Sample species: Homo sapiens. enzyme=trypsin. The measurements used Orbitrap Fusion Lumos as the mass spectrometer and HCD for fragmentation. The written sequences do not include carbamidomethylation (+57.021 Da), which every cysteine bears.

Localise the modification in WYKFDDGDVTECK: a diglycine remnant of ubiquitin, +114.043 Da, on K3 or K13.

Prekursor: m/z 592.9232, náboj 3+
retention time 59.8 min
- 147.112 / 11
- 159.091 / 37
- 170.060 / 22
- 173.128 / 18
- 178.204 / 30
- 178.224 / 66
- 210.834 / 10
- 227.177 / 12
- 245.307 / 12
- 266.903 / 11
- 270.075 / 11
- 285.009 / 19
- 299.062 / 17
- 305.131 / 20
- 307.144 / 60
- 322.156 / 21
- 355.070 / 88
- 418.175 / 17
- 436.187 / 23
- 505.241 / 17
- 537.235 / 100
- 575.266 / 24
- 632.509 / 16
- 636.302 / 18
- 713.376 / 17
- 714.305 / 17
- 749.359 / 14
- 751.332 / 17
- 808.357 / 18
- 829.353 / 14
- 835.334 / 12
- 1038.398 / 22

The modification is placed on K3, which gives WYK[+114.0429]FDDGDVTECK. Ion evidence (y(2) at 307.144, y(3) at 436.187 and y(4) at 537.235) fits K3, not K13.

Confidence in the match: confident
Ion assignments: y(1) 147.112, immonium W 159.091, y(2) 307.144, a(2) 322.156, y(3)-H2O 418.175, y(3) 436.187, K[+114.0429]FD internal 505.241, y(4) 537.235, b(3)-NH3 575.266, y(5) 636.302, y(11)^2 714.305, y(6) 751.332, y(7) 808.357, y(9) 1038.398